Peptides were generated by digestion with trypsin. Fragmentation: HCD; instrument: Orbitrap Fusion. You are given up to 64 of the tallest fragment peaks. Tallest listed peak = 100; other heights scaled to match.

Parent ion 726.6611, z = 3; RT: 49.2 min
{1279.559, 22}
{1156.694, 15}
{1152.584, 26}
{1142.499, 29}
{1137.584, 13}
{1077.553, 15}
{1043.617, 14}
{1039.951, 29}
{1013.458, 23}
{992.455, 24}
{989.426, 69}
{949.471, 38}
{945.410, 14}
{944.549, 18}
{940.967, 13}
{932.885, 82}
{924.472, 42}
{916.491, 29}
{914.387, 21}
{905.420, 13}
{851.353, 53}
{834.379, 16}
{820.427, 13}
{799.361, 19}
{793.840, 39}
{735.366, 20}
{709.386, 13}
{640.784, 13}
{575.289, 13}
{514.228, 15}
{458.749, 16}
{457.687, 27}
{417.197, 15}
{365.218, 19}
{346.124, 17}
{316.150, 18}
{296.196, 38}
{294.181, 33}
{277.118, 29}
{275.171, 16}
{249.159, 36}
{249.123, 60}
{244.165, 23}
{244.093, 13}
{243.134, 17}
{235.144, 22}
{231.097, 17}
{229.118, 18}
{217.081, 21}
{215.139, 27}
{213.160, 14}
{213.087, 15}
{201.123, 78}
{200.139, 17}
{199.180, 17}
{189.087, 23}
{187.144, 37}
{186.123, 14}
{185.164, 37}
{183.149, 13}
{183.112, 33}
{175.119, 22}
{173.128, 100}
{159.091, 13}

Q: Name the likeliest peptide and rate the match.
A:
1. VTLYDGSYHEVDSSEMAFK, near certain, 99%

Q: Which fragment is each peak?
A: a2 at 173.128, y3²⁺ at 183.112, int(TL-CO) at 187.144, int(SE-CO) at 189.087, b2 at 201.123, int(TL) at 215.139, int(SE) at 217.081, int(EV) at 229.118, y2 at 294.181, b3-H2O at 296.196, y3 at 365.218, y14²⁺ at 793.840, y7 at 799.361, y15²⁺ at 851.353, y8 at 914.387, y16²⁺ at 932.885, y17²⁺ at 989.426, y9 at 1013.458, y18²⁺ at 1039.951, y10 at 1142.499, y11 at 1279.559

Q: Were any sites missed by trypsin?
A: No missed cleavages.

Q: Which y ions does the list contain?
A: y2, y3, y7, y8, y9, y10, y11, y14, y15, y16, y17 and y18.

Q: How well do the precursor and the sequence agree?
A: Referenced to the computed m/z of 726.6614, the error is -0.4 ppm.

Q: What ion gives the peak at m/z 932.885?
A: At m/z 932.885 the ion is y16²⁺, which denotes the last 16 residues (YDGSYHEVDSSEMAFK), charge 2+.